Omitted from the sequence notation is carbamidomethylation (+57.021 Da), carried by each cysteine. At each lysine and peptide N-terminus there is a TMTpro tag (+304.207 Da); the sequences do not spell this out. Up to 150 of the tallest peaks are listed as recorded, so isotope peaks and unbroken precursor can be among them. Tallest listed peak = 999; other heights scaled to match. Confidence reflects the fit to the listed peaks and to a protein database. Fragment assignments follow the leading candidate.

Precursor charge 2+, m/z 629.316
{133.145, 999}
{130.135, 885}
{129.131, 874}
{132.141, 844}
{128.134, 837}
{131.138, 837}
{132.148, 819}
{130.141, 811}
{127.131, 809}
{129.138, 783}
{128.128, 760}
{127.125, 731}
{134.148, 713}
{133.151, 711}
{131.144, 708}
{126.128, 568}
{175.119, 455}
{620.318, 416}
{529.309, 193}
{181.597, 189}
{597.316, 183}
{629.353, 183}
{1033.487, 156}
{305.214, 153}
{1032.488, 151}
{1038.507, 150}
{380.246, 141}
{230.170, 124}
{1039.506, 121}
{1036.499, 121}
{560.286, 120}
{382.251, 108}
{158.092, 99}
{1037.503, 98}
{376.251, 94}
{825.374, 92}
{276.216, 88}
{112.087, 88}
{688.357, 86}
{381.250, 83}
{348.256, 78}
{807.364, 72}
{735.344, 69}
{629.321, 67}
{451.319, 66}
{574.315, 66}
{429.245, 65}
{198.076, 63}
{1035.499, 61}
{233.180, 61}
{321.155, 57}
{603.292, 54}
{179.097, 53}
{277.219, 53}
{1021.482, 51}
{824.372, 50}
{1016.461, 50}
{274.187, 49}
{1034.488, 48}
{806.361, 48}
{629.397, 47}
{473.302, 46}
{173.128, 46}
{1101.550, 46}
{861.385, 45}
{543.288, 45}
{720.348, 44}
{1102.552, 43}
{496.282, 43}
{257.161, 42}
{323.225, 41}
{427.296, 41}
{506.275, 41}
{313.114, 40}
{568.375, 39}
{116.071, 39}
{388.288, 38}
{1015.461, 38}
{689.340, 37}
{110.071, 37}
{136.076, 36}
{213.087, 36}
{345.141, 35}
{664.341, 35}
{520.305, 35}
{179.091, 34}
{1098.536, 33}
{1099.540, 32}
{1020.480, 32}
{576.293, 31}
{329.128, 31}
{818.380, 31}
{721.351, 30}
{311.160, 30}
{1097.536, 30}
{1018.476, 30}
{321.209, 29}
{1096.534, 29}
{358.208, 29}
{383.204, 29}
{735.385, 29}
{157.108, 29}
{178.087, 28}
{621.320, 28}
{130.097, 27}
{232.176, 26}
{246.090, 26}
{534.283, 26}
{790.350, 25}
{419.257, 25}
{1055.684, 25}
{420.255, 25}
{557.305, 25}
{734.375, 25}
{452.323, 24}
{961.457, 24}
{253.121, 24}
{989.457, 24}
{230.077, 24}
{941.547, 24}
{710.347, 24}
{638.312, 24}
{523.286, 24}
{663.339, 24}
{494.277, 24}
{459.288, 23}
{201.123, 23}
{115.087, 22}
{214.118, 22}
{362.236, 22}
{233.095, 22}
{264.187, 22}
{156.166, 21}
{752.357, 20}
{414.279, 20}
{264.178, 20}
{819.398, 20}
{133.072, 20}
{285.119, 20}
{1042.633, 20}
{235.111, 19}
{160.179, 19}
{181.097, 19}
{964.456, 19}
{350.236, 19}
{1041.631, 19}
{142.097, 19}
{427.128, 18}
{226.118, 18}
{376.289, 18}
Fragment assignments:
m/z 112.087: immonium R-17
m/z 126.128: tag reporter
m/z 127.125: tag reporter
m/z 127.131: tag reporter
m/z 128.128: tag reporter
m/z 128.134: tag reporter
m/z 129.131: tag reporter
m/z 129.138: tag reporter
m/z 130.135: tag reporter
m/z 130.141: tag reporter
m/z 131.138: tag reporter
m/z 131.144: tag reporter
m/z 132.141: tag reporter
m/z 132.148: tag reporter
m/z 133.145: tag reporter
m/z 133.151: tag reporter
m/z 134.148: tag reporter
m/z 157.108: y1-18
m/z 158.092: y1-17
m/z 175.119: y1
m/z 257.161: y2-17
m/z 274.187: y2
m/z 305.214: intact tag
m/z 348.256: a1
m/z 358.208: y3-17
m/z 376.251: b1
m/z 459.288: b2-64
m/z 506.275: y4
m/z 523.286: b2
m/z 574.315: b3-64
m/z 597.316: precursor-64^2
m/z 603.292: y5-17
m/z 620.318: y5
m/z 621.320: y5 iso1
m/z 638.312: b3
m/z 688.357: b4-64
m/z 735.344: y6
m/z 752.357: b4
m/z 818.380: y7-64
m/z 819.398: b5-64
Top candidate: AM(ox)DNMTVR, probability 99%
PTMs: oxidation on M2
Molecular formula: C44[13C]7H89N13[15N]2O17S2
Theoretical neutral mass: 1256.6178 Da
Explained intensity: 74%
Bond coverage: 6 of 7
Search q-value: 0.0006
From protein: Adrenodoxin, mitochondrial (Fdx1, P46656)
Residues: 163-170
Species: Mus musculus

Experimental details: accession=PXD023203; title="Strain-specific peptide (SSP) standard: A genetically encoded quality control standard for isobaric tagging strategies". The sample comes from Mus musculus. Recorded for this sample: material: liver; mixed channels: liver from 8 mouse strains (129S1/SvImJ, A/J, C57BL/6J, CAST/EiJ, NOD/ShiLtJ, NZO/HlLtJ, PWK/PhJ, WSB/EiJ). Digestion was done with trypsin. The instrument in this experiment was Orbitrap Eclipse; ions were fragmented by HCD.